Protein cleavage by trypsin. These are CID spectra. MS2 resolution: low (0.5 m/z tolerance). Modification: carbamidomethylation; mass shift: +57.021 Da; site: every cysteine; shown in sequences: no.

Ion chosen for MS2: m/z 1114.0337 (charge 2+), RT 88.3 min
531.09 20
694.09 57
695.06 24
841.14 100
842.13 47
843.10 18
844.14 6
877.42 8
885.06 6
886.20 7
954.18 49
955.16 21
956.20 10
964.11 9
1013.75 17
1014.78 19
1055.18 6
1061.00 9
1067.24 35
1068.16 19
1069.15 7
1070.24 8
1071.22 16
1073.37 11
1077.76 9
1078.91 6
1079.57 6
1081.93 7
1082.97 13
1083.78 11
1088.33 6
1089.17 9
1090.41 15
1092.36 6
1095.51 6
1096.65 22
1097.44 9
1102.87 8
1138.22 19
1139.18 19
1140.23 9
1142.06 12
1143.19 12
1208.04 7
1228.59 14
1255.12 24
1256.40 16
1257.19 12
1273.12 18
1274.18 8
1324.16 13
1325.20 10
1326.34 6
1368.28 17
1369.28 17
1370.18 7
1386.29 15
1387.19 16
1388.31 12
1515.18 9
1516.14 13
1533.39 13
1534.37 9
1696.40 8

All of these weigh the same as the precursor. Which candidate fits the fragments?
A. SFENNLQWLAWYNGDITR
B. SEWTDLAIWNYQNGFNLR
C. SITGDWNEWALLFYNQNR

Choice C, SITGDWNEWALLFYNQNR. Matches among the b and y ions: 2 for A, 2 for B and 14 for C.

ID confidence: high, 99%
Fragment ions: y4 = 531.09, y5 +Y = 694.09, y6 +F = 841.14, y7 +L = 954.18, y8 +L = 1067.24, y9 +A = 1138.22, y13^2 = 877.42, y16^2 +TGD = 1013.75, y17^2 +I = 1070.24, b9 = 1089.17, b11 +AL = 1273.12, b12 +L = 1386.29, b13 +F = 1533.39, b14 +Y = 1696.40, b8-H2O = 885.06, b8-NH3 = 886.20, b9-H2O = 1071.22, b11-NH3 = 1256.40, b12-H2O = 1368.28, b12-NH3 = 1369.28, y5+i = 695.06, y6+i = 842.13, y7+i = 955.16, y8+i = 1068.16, b11+i = 1274.18, b12-NH3+i = 1370.18, b13+i = 1534.37